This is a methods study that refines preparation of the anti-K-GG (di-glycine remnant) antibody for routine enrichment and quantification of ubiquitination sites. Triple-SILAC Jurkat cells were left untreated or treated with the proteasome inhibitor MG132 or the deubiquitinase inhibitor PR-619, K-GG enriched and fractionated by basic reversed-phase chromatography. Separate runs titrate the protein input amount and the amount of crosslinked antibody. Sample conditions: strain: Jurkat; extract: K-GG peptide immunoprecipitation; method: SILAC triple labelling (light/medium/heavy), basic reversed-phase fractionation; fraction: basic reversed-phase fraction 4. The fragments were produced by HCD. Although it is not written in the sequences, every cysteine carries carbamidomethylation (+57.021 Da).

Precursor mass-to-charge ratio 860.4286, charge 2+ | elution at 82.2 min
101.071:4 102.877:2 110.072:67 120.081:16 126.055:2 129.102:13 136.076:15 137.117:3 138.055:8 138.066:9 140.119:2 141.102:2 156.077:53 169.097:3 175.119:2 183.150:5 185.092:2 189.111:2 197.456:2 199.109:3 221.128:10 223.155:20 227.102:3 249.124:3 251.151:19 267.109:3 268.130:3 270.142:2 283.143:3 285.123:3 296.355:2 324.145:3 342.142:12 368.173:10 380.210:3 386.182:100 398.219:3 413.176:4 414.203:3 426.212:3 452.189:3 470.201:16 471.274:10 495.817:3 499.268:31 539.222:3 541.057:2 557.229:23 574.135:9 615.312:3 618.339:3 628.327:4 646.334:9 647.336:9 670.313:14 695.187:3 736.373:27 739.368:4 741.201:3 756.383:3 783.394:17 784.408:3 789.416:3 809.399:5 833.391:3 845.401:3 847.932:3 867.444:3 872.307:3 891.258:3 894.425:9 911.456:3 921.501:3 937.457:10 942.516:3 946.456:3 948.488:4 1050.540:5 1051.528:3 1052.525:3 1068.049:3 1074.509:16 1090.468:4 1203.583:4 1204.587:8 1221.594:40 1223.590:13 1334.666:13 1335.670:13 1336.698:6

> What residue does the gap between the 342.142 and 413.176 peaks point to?
Observed difference: 71.034. Matching residue: alanine (A). Residue mass: 71.037.

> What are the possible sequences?
TFHIFYQLLSGAGEH
Match confidence: near certain

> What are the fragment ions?
386.182,b3
110.072,Imm-H
156.077,y1
1221.594,y11
499.268,b4
736.373,y13²⁺
557.229,y6
223.155,int(HI-CO)
251.151,int(HI)
783.394,y8
1074.509,y10
470.201,y5
120.081,Imm-F
136.076,Imm-Y
670.313,y7
1335.670,y12 isotope
1334.666,y12
342.142,y3
221.128,a2
937.457,b7
368.173,b3-H2O
471.274,a4
894.425,y9-NH3
138.066,y1-H2O
646.334,b5
1204.587,y11-NH3
809.399,b6
1050.540,b8
1203.583,y11-H2O
101.071,Imm-Q
413.176,y4
628.327,b5-H2O
285.123,y2
539.222,y6-H2O
398.219,int(FHI)
911.456,y9
618.339,a5
267.109,y2-H2O
452.189,y5-H2O
249.124,b2

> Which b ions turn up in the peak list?
b2, b3, b4, b5, b6, b7 and b8.

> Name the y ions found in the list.
y1, y2, y3, y4, y5, y6, y7, y8, y9, y10, y11, y12 and y13.